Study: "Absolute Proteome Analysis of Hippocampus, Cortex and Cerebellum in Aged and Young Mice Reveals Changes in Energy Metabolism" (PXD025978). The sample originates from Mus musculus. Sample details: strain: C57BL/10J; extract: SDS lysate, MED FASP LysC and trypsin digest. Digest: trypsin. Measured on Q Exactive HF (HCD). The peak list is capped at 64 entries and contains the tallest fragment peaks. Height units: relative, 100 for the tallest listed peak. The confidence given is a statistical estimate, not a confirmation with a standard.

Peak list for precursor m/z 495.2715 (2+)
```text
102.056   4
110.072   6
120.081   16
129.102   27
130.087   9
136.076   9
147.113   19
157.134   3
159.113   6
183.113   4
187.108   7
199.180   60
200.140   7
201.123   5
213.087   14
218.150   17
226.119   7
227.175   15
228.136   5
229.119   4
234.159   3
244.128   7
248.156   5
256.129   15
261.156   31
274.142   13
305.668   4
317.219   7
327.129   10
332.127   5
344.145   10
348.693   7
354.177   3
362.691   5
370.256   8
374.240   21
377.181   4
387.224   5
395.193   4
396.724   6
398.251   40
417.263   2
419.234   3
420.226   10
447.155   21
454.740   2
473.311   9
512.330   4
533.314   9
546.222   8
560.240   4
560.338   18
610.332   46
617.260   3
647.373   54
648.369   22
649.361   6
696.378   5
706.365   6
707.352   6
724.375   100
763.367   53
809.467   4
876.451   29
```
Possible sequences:
#1 ILDDICVAK	0.99
Modified residues: none
Error: +2.1 ppm
Intensity explained: 34%
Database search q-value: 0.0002
Protein: Lysine--tRNA ligase (Kars1, Q99MN1)
Organism: Mus musculus
Order taken from the database: none
Marked peaks:
- 199.180: a2
- 763.367: y7
- 876.451: y8
- 129.102: y1-H2O
- 447.155: DDIC internal
- 147.113: y1
- 218.150: y2
- 227.175: b2
- 344.145: LDD internal
- 420.226: y4
- 130.087: y1-NH3
- 533.314: y5
- 200.140: y2-H2O
- 317.219: y3
- 201.123: y2-NH3
- 332.127: DIC internal
Probable co-eluting peptide: ARGLPDNISSVLNK (3+, m/z 495.28): y2 261.156, y3 374.240, b4 398.251, y4 473.311, y5 560.338, b6 610.332, y6 647.373, b7 724.375